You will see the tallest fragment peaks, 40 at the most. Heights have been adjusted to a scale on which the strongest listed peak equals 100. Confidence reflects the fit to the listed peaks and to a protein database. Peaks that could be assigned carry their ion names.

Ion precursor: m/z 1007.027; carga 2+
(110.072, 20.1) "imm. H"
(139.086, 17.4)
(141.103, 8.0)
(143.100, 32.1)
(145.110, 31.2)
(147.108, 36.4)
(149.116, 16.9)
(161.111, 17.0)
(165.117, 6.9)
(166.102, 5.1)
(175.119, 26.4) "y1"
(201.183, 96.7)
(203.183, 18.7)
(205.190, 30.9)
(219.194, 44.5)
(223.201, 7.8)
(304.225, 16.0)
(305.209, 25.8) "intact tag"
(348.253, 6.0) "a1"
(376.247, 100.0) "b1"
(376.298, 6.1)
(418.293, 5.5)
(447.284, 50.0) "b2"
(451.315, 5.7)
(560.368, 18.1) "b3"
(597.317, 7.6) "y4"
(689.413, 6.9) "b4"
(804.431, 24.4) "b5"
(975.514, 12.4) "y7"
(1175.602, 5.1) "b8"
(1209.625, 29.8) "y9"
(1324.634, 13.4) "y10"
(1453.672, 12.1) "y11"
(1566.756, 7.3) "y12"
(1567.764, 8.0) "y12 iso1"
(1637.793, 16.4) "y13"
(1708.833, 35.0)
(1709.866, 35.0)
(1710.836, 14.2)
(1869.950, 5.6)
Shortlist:
* [iTRAQ8plex]-AALEDSFHLQQFFR (99%)
PTMs: an iTRAQ 8-plex tag on the N-terminus | Formula: C86[13C]7H137N24[15N]O25 | Theoretical neutral mass: 2012.0423 Da | Share of listed intensity explained: 44% | Bonds covered: 9 of 13 | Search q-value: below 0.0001 | Protein: Spectrin alpha chain, non-erythrocytic 1 (A0A3Q1EVZ1) | Neutral mass: 2012.039 Da | Stretches of unproven order: S6-F7, L9-Q10, Q11-F13

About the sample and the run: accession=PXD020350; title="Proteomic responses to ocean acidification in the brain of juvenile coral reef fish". The sample comes from Acanthochromis polyacanthus. The study examines how elevated CO2 (short-term, long-term developmental and inter-generational exposure) affects the brain proteome of 5-week-old juvenile spiny damselfish whose parents were either behaviourally sensitive or tolerant to elevated CO2. Pools of three brains per treatment and parental phenotype were labelled with iTRAQ 8-plex, giving two experiments (two family lines) each mixing four CO2 treatments for two parental phenotypes. Sample details: material: whole brain; time: juvenile, 5 weeks old; extract: protein, tryptic peptides, SCX fractionated; mixed channels: control and elevated CO2 (short-term, long-term, inter-generational) for sensitive and tolerant parental phenotypes. The proteins had been digested by trypsin. The data come from Q Exactive HF.